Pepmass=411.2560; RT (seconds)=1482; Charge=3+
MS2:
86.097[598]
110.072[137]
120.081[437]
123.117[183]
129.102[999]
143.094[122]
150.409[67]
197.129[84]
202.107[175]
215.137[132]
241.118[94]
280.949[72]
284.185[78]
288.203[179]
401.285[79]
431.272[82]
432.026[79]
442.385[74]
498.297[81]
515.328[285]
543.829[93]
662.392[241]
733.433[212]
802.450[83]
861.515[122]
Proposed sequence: KELKAFNIRL, 0.99
Modified residues: none
Chemical formula: C57H98N16O14
Calculated monoisotopic mass: 1230.7448 Da
Precursor mass error: +1.1 ppm
Share of listed intensity explained: 50%
Neutral mass: 1230.746 Da
Residues the ladder does not order: K1-L3, R9-L10
Fragment matches: {"immonium L/I": 86.097, "immonium F": 120.081, "b2-17": 241.118, "y2": 288.203, "y3": 401.285, "y7^2": 431.272, "y4-17": 498.297, "y4": 515.328, "y5": 662.392, "y6": 733.433, "y7": 861.515}

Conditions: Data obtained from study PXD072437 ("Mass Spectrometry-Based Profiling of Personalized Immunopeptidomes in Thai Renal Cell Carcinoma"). The sample analysed here came from Homo sapiens. Sample conditions: material: kidney tumour tissue; clinical group: renal cell carcinoma; extract: HLA class I immunopeptides (W6/32 immunoprecipitation); fraction: 5. These are peptides measured without any protease digest. The mass spectrometer used for acquisition was Q Exactive HF.